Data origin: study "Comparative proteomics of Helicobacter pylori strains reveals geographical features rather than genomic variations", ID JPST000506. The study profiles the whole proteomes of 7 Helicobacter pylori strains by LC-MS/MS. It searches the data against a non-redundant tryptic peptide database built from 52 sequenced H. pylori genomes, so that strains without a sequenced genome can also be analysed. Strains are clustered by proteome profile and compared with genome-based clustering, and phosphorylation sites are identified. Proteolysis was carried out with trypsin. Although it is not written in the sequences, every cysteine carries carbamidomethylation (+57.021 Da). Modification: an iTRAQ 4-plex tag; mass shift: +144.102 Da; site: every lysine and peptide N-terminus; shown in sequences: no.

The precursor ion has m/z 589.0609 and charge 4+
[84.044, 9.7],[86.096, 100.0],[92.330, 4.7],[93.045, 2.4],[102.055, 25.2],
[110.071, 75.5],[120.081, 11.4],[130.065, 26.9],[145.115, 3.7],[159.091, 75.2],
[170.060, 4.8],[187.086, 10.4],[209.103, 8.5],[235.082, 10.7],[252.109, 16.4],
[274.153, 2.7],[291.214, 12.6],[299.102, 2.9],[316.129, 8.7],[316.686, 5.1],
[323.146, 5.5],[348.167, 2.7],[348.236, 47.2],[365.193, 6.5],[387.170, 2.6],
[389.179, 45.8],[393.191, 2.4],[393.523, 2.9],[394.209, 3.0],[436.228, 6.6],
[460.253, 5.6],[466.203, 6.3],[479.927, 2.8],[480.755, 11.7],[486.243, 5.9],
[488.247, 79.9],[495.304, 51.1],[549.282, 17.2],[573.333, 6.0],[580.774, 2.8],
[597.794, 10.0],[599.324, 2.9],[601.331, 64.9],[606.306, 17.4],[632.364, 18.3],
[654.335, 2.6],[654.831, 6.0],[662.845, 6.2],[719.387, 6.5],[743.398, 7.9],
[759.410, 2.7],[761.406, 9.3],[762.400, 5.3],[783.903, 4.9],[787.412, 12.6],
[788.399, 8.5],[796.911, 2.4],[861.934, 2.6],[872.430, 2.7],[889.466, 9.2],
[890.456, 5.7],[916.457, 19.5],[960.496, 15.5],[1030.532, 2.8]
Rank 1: EDVIWELLNHAQEHFGK (99%)
Modifications: only the fixed ones; Mass error: +1.6 ppm; Cleavages seen: 16 of 16; Measured neutral mass: 2352.214 Da
Peak labels: 84.044 [immonium E-H2O]; 86.096 [immonium L/I]; 102.055 [immonium E]; 110.071 [immonium H]; 120.081 [immonium F]; 159.091 [immonium W]; 209.103 [int. HA]; 252.109 [int. NH]; 274.153 [b1]; 291.214 [y1]; 316.129 [int. WE]; 316.686 [y4²⁺]; 323.146 [int. NHA]; 348.236 [y2]; 365.193 [int. LNH]; 389.179 [b2]; 436.228 [y6-H2O²⁺]; 460.253 [a3]; 466.203 [int. HAQE]; 479.927 [y11³⁺]; 480.755 [y7²⁺]; 488.247 [b3]; 495.304 [y3]; 549.282 [y8²⁺]; 573.333 [a4]; 597.794 [y9-NH3²⁺]; 601.331 [b4]; 606.306 [y9²⁺]; 632.364 [y4]; 654.335 [y10-NH3²⁺]; 662.845 [y10²⁺]; 719.387 [y11²⁺]; 743.398 [y5-H2O]; 761.406 [y5]; 783.903 [y12²⁺]; 787.412 [b5]; 788.399 [b12-NH3²⁺]; 796.911 [b12²⁺]; 872.430 [y6-NH3]; 889.466 [y6]; 916.457 [b6]; 960.496 [y7]